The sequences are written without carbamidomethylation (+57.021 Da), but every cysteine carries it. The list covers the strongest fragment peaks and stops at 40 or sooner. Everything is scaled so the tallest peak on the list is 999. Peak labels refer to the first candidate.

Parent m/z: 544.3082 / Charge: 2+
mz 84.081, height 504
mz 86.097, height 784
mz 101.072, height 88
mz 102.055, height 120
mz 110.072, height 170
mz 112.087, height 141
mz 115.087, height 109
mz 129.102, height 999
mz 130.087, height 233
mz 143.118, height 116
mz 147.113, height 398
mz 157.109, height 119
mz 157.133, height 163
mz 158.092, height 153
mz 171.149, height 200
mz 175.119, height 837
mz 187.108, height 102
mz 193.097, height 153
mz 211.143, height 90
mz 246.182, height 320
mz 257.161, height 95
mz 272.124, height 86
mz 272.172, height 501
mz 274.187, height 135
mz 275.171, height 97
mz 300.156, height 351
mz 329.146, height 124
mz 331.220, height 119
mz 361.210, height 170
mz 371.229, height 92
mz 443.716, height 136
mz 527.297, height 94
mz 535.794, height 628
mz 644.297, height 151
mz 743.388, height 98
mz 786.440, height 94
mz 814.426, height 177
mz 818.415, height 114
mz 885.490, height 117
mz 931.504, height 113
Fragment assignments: 86.097 is imm L/I, 102.055 is imm E, 112.087 is imm R-NH3, 157.109 is y1-H2O, 158.092 is y1-NH3, 175.119 is y1, 257.161 is y2-NH3, 274.187 is y2, 535.794 is p-NH3^2, 743.388 is b6, 814.426 is b7, 818.415 is y7, 931.504 is y8
Match: RLIECAAVR 99%
Formula: C45H82N16O13S
Calculated monoisotopic mass: 1086.5968 Da
Error: +4.6 ppm
Explained intensity: 38%
Bond coverage: 5 of 8
Order taken from the database: I3-A6

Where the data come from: The specimen is from Streptomyces peucetius subsp. caesius. Proteolytic enzyme: trypsin. Instrument: Q Exactive HF; fragmentation: HCD.